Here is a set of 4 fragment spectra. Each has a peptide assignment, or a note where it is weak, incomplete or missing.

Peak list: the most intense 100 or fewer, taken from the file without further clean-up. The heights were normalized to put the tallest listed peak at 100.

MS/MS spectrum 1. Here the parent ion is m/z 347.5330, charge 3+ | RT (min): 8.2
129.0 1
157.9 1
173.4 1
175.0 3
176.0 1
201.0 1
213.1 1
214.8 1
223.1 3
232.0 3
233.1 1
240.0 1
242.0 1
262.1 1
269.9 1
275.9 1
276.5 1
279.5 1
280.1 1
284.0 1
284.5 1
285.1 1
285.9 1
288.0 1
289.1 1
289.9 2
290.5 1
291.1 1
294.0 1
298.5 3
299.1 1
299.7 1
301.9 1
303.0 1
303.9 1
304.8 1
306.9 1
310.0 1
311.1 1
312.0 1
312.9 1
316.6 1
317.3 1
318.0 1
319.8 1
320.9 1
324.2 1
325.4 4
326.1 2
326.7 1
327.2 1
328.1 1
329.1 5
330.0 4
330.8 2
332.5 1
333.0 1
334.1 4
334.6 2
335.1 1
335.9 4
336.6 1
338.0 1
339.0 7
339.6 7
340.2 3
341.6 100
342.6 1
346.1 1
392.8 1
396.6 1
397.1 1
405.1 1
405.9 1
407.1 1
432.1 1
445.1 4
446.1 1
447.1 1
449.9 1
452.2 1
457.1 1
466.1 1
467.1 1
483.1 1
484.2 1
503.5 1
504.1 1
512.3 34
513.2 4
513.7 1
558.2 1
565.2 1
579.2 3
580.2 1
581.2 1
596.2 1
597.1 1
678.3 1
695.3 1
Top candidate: KGLPSPQGTR (90%)
Elemental formula: C44H77N15O14 | Calculated monoisotopic mass: 1039.5774 Da | Species: Homo sapiens
Labelled peaks: 175.0 is y1, 341.6 is precursor-H2O+++

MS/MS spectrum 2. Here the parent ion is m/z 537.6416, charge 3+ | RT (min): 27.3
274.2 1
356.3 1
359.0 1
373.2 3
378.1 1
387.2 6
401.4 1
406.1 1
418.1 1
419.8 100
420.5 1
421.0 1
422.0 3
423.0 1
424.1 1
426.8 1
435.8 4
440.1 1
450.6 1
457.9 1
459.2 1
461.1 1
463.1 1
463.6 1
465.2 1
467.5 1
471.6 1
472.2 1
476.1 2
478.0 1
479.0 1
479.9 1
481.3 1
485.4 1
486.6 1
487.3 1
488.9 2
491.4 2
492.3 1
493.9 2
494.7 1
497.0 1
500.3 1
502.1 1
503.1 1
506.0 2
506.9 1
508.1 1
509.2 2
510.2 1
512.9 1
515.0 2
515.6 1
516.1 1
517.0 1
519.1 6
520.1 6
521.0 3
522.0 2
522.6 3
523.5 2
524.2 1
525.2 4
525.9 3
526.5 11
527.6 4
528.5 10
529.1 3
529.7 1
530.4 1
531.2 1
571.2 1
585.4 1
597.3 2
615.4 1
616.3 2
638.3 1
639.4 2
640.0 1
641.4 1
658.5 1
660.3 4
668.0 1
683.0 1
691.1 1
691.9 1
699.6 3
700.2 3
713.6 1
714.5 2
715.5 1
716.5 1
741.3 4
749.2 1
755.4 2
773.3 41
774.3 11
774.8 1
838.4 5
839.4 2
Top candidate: FTEKGPLLRHVASR (85%) or other (15%)
Elemental formula: C72H119N23O19 | Calculated monoisotopic mass: 1609.9053 Da | Species: Homo sapiens
Labelled peaks: 838.4 is y7, 419.8 is y7++, 660.3 is b6, 773.3 is b7, 387.2 is b7++, 755.4 is b7-H2O, 774.3 is b7 M+1, 839.4 is y7 M+1

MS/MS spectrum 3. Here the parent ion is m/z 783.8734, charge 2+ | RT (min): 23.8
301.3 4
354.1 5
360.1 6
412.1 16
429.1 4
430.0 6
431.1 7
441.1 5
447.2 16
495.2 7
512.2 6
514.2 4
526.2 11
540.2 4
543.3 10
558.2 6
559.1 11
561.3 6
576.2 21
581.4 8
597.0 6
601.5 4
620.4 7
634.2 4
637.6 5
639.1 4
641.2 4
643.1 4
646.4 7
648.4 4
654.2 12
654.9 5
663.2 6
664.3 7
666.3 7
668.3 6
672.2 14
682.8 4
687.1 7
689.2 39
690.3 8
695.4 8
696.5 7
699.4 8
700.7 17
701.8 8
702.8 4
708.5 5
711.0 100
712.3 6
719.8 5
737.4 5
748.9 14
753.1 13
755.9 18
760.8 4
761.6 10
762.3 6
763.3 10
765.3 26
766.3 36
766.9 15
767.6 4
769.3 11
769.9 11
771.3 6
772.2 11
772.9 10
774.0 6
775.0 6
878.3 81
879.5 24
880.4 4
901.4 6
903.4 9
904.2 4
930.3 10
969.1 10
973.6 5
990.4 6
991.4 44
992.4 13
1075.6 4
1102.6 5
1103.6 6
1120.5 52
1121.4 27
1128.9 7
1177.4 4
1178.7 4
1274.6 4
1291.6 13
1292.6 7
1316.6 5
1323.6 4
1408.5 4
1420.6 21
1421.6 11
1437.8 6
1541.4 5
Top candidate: no reliable match

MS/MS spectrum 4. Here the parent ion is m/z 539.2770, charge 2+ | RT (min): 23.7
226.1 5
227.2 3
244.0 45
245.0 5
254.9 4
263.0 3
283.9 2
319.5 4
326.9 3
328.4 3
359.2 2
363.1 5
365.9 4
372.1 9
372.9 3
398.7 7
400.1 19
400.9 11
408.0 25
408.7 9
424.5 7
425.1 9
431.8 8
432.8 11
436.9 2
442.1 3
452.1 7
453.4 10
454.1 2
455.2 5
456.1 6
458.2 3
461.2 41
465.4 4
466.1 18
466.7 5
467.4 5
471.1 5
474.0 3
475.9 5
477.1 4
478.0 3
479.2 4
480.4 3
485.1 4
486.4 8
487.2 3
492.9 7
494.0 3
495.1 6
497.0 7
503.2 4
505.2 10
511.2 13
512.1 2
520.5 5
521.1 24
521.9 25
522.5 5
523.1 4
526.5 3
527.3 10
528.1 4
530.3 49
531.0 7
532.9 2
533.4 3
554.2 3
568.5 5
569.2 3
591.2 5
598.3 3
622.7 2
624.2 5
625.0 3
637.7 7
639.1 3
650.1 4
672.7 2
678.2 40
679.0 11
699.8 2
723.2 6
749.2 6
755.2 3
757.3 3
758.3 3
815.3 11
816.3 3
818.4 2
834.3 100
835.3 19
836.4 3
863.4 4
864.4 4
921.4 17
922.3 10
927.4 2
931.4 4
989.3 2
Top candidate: no reliable match

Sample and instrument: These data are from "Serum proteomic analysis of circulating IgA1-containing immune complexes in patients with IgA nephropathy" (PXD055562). Sample from Homo sapiens. The sample was digested using trypsin. The instrument was LTQ Orbitrap Velos. The fragment scans are low resolution (about ±0.5 m/z).